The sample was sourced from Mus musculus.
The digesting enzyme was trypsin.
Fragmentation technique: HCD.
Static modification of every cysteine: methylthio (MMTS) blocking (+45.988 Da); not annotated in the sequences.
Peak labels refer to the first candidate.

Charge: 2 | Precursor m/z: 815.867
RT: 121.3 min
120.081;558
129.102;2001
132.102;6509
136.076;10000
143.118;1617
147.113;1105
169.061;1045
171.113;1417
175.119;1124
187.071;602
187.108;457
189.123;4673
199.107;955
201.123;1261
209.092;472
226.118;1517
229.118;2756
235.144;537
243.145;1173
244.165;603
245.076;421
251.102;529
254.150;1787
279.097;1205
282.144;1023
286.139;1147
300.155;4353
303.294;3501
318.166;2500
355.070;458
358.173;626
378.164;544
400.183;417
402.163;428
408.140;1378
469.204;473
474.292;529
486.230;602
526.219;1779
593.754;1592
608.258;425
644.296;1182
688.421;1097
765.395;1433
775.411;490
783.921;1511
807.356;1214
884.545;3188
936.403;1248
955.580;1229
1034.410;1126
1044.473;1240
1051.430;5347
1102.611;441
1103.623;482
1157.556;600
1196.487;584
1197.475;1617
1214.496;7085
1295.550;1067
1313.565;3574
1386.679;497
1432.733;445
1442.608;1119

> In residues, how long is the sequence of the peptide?
Length: 14 residues.

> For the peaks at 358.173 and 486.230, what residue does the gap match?
The gap amounts to 128.057; the matching residue is glutamine (Q) at residue mass 128.059.

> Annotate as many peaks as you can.
y1 (132.102), y2 (189.123), y3 (318.166), b2 (243.145), b3 (358.173), b4 (486.230), b6 (644.296), b7 (807.356), b8 (936.403), b9 (1051.430), b9++ (526.219), b10 (1214.496), b11 (1313.565), b12 (1442.608), y2-H2O (171.113), y3-H2O (300.155), b2-NH3 (226.118), b4-NH3 (469.204), b9-NH3 (1034.410), b10-H2O (1196.487), b10-NH3 (1197.475), b11-H2O (1295.550), int(EG-H2O) (169.061), int(EG) (187.071), int(VE-CO) (201.123), int(VE) (229.118), int(ED) (245.076), int(DY-CO) (251.102), int(DY) (279.097), int(VEG) (286.139), int(DYV) (378.164), int(DQGT) (402.163), int(YED) (408.140), immonium Y (136.076)

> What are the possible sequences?
* NKDQGTYEDYVEGL - 0.99

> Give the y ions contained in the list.
y1, y2 and y3.

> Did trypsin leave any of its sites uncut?
1, after K2.